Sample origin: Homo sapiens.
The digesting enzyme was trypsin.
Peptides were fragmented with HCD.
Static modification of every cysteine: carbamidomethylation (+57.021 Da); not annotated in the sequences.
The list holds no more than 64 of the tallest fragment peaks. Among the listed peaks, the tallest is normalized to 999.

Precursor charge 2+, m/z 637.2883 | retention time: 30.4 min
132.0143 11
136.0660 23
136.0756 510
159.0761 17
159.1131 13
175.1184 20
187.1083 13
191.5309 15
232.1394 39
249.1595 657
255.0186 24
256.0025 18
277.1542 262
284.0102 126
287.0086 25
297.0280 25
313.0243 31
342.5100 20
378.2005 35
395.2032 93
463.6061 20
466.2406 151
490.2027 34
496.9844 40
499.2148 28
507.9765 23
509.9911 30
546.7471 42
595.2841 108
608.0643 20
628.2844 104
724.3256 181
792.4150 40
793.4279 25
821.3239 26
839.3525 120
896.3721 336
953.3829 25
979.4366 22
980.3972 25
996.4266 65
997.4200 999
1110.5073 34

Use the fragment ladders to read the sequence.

The precursor ion at m/z 637.2883 carries charge 2+, so its neutral mass is 1272.562 Da.

y series, read from the C-terminus, beginning at water plus a proton (19.018):
y1 175.1184: +156.1006 = R
y2 232.1394: +57.0210 = G
y3 395.2032: +163.0638 = Y
y4 466.2406: +71.0374 = A
y5 595.2841: +129.0435 = E
y6 724.3256: +129.0415 = E
y7 839.3525: +115.0269 = a gap consistent with D
y8 896.3721: +57.0196 = G
y9 997.4200: +101.0479 = T
y10 1110.5073: +113.0873 = L/I
From the last y ion to the whole peptide (MH+): 163.06 = Y

b-ion series, N-terminus onward, starting at 1.007 (a proton):
b2 277.1542: +276.1469 = tentatively L/I + Y, order unknown
b3 378.2005: +101.0463 = T

Result: YLTG[115.0269 Da]EEAYGR, incomplete where a mass is shown. Each L may be isoleucine.

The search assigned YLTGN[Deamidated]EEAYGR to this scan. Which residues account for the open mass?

115.0269 Da is N[Deamidated], whose residues add up to 115.027.
Its calculated mass is 1272.562 Da, and the precursor gives 1272.562.

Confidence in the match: 0.99
Assigned peaks: 136.0756 [Y immonium] | 159.0761 [int TG] | 175.1184 [y1] | 232.1394 [y2] | 249.1595 [a2] | 277.1542 [b2] | 378.2005 [b3] | 395.2032 [y3] | 466.2406 [y4] | 499.2148 [y9++] | 546.7471 [y10-H2O++] | 595.2841 [y5] | 628.2844 [parent-H2O++] | 724.3256 [y6] | 839.3525 [y7] | 896.3721 [y8] | 980.3972 [y9-NH3] | 997.4200 [y9] | 1110.5073 [y10]